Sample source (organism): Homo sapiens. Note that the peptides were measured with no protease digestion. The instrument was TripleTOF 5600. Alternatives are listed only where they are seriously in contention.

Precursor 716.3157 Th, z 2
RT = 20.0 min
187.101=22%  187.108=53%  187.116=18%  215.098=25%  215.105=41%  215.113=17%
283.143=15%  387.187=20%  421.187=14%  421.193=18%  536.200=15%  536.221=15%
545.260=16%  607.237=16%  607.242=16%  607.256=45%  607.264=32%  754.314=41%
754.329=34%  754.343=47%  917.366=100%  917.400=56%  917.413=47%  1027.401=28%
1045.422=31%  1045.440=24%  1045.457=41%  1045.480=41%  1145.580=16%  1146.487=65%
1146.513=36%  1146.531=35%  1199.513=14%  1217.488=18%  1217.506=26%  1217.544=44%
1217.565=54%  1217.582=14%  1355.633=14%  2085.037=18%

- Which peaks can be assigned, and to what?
  * 421.187 = y3
* 536.221 = y4
* 607.256 = y5
* 754.314 = y6
* 917.366 = y7
* 1045.440 = y8
* 1146.487 = y9
* 1217.544 = y10
* 215.105 = b2
* 387.187 = b4
* 1199.513 = y10-H2O
* 187.108 = a2

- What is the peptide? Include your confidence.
  DVATQYFADRDM [very strong]

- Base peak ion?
  The ion observed at m/z 917.366 is y7. It represents the last 7 residues (YFADRDM), charge 1+.

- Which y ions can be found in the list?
  y3, y4, y5, y6, y7, y8, y9 and y10.

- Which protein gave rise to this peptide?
  T-complex protein 1 subunit eta (CCT7, Q99832), residues 297 to 308.

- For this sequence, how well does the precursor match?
  From the calculated m/z, 716.3141, an error of +2.2 ppm follows.